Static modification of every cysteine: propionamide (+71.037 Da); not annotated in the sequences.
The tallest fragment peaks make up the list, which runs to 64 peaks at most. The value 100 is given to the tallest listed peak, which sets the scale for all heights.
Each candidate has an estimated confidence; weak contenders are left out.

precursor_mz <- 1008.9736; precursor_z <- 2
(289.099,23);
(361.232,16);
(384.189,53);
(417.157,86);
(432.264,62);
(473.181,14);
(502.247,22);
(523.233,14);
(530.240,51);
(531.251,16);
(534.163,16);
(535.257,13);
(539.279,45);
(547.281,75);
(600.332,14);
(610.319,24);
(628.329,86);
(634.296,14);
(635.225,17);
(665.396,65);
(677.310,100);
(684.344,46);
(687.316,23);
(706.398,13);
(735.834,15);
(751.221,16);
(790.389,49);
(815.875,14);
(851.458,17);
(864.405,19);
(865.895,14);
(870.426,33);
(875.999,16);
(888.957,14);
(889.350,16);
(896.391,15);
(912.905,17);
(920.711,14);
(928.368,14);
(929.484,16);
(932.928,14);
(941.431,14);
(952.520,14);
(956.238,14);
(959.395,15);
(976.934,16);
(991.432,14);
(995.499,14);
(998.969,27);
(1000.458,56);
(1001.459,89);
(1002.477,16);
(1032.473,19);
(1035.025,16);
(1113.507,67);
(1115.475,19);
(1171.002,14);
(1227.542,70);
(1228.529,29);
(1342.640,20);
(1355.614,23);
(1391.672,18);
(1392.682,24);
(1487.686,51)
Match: CNQIFINNEWHDAVSR - 99%
Modified residues: only the fixed ones
Theoretical neutral mass: 2015.9272 Da
Mass error: +2.7 ppm
Explained intensity: 49%
Backbone bonds with an ion: 10 of 15
Protein: Aldehyde dehydrogenase, mitochondrial (ALDH2, P05091)
Position in protein: 36-51
Organism: Homo sapiens
Specificity: one end was not made by the enzyme
Peak identities: {"y4": 432.264, "y5": 547.281, "y6": 684.344, "y7": 870.426, "y9": 1113.507, "y10": 1227.542, "y12": 1487.686, "b2": 289.099, "b3": 417.157, "b4": 530.240, "b5": 677.310, "b6": 790.389, "b11²⁺": 735.834, "b8-NH3": 1001.459, "b15-H2O²⁺": 912.905, "a4": 502.247, "p-NH3²⁺": 1000.458}

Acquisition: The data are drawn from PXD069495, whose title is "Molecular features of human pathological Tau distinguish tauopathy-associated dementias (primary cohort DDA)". The sample was obtained from Homo sapiens. Sample details: material: cerebral cortex; clinical group: chronic traumatic encephalopathy; extract: sarkosyl-insoluble fraction. Digestion enzyme: trypsin. Instrument: timsTOF Pro.